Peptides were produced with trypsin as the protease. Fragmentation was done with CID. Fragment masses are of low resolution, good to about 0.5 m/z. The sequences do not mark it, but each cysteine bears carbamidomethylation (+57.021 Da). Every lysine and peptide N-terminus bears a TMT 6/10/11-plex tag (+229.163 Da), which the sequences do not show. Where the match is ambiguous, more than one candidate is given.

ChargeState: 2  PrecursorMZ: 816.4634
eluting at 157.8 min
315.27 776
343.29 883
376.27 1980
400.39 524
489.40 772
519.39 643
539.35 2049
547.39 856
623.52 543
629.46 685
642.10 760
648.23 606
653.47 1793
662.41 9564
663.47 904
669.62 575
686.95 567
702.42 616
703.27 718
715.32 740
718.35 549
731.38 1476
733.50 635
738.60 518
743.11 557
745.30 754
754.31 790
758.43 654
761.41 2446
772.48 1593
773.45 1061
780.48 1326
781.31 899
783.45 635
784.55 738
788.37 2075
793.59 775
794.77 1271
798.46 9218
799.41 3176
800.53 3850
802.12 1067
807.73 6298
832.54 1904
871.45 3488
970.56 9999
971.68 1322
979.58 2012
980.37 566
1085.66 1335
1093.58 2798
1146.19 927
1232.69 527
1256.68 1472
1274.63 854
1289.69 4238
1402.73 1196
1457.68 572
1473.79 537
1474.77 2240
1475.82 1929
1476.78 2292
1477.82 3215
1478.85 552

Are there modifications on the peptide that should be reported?
No, there is none to report.

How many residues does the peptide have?
A total of 10 residues.

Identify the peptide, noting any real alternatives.
LGFDVAFNYK
Assignment confidence: almost certain, 99%

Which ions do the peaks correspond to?
970.56 is y6 | 662.41 is b4 | 807.73 is precursor-H2O^2+ | 1289.69 is y9 | 800.53 is y4 | 871.45 is y5 | 1093.58 is b8 | 761.41 is b5 | 539.35 is y2 | 979.58 is b7 | 376.27 is y1 | 832.54 is b6 | 653.47 is y3 | 1256.68 is b9 | 1085.66 is y7 | 971.68 is y6 iso1 | 663.47 is b4 iso1 | 343.29 is b1 | 547.39 is b3 | 315.27 is a1 | 519.39 is a3 | 733.50 is a5 | 783.45 is y4-NH3 | 1232.69 is y8 | 400.39 is b2

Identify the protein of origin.
Prostaglandin reductase 1 (Ptgr1, Q91YR9), residues 185 to 194.

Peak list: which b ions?
b1, b2, b3, b4, b5, b6, b7, b8 and b9.